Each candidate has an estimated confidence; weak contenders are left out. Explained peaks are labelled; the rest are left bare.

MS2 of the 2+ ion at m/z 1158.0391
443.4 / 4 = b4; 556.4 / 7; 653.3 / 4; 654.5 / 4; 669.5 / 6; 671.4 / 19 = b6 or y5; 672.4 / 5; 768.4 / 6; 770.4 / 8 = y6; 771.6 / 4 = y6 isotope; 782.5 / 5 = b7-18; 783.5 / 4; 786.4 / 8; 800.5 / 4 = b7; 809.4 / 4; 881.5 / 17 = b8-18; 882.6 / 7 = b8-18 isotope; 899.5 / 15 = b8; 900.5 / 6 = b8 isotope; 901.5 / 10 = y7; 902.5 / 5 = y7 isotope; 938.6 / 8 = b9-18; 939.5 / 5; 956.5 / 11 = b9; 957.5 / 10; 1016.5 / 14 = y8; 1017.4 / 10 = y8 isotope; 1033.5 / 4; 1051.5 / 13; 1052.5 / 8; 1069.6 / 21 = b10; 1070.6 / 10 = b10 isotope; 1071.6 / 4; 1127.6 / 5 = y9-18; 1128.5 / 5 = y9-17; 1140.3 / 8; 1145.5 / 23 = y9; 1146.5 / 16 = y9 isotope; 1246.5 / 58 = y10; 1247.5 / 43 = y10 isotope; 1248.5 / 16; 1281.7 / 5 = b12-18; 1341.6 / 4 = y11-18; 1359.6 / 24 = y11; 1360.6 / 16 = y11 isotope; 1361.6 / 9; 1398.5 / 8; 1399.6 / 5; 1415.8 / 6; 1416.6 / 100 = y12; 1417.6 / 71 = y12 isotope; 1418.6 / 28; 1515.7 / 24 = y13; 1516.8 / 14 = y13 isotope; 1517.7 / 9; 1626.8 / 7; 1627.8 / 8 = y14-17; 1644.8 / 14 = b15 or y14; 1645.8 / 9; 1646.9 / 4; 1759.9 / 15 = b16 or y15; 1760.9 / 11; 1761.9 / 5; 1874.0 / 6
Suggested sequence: LTEVLDEVGLTEDMVDDMYK
Reliability: almost certain, 99%
Mods: none
Formula: C99H159N21O38S2
Error: +1.7 ppm
Intensity explained: 74%
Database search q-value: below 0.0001
Precursor neutral mass: 2314.064 Da

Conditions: The study covers Bathymodiolus thermophilus and Bathymodiolus azoricus. Sample conditions: material: gill tissue. The protease here was trypsin. Fragment tolerance: 0.5 m/z.